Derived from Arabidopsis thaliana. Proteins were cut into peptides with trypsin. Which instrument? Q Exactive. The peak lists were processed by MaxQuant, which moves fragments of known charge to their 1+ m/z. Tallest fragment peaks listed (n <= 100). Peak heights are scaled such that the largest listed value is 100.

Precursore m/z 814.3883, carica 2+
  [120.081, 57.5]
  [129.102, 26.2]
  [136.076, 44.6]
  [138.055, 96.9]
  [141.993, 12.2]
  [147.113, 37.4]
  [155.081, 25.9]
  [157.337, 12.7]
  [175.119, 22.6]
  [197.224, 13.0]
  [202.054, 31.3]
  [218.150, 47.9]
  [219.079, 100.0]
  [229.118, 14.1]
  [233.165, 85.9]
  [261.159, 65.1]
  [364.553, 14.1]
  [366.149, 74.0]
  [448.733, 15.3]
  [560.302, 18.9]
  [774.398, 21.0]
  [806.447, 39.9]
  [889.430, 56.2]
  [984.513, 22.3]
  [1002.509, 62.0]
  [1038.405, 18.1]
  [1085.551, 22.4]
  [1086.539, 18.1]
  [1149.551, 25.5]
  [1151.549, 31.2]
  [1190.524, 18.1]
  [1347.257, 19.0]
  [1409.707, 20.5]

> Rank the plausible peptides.
1. AM(+15.99)FLM(+15.99)IDVDENVAK: high

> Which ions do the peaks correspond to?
{"219.079": "b2+", "233.165": "FL-CO internal", "366.149": "b3+", "261.159": "FL internal", "1002.509": "y9+", "120.081": "F immonium", "889.430": "y8+", "218.150": "y2+", "147.113": "y1+", "129.102": "y1-H2O+", "155.081": "b2-CH4SO+", "1149.551": "y10+", "1085.551": "y10-CH4SO+", "984.513": "y9-H2O+", "774.398": "y7+", "1409.707": "y12+", "560.302": "y5+", "229.118": "ID internal"}

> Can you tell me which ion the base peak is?
m/z 219.079 corresponds to b2+, i.e. the first 2 residues (AM), charge 1+.